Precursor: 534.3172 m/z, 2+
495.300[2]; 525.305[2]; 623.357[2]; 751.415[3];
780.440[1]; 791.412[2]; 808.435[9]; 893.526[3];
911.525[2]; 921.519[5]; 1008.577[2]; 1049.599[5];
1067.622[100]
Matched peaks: 911.525 -> y8, 495.300 -> b4, 623.357 -> b5 +Q, 751.415 -> b6 +Q, 808.435 -> b7 +G, 921.519 -> b8 +I, 791.412 -> b7-NH3, 780.440 -> a7, 893.526 -> a8, 525.305 -> p-H2O++, 1067.622 -> p
Top hit: RPLQQQGIK (99%)
PTMs: none
Molecular formula: C46H82N16O13
Theoretical neutral mass: 1066.6247 Da
Backbone bonds with an ion: 6 of 8
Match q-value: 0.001
Observed mass: 1066.620 Da
Order not shown by the fragments: P2-Q4

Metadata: The sample was digested using trypsin. Precursors were fragmented using CID; instrument: timsTOF Pro.